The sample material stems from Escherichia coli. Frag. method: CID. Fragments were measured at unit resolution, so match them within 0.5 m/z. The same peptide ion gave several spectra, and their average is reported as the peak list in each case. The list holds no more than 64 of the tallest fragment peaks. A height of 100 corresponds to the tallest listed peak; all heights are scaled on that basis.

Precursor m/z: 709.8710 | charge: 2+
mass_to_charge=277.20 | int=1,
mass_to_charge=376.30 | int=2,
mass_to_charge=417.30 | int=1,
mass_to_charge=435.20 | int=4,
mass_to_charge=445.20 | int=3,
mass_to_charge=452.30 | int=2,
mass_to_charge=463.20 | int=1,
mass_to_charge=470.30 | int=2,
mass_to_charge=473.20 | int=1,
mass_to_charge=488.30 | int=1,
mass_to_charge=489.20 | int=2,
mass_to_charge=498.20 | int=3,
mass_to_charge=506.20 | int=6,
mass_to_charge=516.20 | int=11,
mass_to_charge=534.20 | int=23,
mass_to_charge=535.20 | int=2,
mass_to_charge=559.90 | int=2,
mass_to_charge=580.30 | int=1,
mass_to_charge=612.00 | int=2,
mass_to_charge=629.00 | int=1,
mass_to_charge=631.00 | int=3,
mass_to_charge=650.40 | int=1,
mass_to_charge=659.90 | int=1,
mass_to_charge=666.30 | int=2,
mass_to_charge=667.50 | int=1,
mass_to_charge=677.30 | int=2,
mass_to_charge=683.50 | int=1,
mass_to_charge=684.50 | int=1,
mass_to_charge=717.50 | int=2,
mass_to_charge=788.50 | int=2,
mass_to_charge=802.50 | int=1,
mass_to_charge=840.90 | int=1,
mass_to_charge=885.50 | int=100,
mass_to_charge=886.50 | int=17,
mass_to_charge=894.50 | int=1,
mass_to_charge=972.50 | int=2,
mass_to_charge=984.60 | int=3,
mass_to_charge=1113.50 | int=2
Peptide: ASM(ox)EVPAPFAGVVK
Posterior probability: 90%
Bond coverage: 5 of 13
Organism: Escherichia coli
Fragment ions: y7 717.50, y9 885.50, y10 984.60, y11 1113.50, y12++ 631.00, b4 435.20, b5 534.20, b5-H2O 516.20, a5 506.20, b5 M+1 535.20, y9 M+1 886.50